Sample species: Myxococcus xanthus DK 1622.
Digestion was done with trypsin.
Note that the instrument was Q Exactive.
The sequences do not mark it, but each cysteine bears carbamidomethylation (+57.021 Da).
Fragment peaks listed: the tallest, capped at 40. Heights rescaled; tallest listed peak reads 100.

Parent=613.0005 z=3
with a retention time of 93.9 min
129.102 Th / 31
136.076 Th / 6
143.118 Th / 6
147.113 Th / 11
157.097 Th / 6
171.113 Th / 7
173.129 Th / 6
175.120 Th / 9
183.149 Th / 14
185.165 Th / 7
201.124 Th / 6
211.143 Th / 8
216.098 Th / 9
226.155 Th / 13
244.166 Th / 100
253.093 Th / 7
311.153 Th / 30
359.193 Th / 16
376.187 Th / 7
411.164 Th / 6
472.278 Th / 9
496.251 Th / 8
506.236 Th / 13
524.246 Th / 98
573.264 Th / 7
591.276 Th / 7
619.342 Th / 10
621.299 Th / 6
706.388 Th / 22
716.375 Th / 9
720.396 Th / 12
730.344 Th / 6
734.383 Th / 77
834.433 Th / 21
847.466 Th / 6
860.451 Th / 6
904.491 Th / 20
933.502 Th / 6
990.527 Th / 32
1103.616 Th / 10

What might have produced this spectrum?
* HDGTLPIIGVNTFLDPK, probability 99%

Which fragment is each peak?
  147.113 y1+
  244.166 y2+
  359.193 y3+
  472.278 y4+
  619.342 y5+
  720.396 y6+
  834.433 y7+
  933.502 y8+
  990.527 y9+
  1103.616 y10+
  253.093 b2+
  411.164 b4+
  524.246 b5+
  621.299 b6+
  311.153 b6++
  734.383 b7+
  847.466 b8+
  904.491 b9+
  129.102 y1-H2O+
  226.155 y2-H2O+
  506.236 b5-H2O+
  716.375 b7-H2O+
  496.251 a5+
  706.388 a7+
  143.118 int. IG-CO
  157.097 int. GV
  171.113 int. IG
  183.149 int. LP-CO
  211.143 int. LP
  216.098 int. NT
  376.187 int. FLD

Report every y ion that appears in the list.
y1, y2, y3, y4, y5, y6, y7, y8, y9 and y10.

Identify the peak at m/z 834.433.
Assignment for m/z 834.433: y7+, i.e. the last 7 residues (NTFLDPK), charge 1+.

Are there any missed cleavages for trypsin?
Missed sites: 0.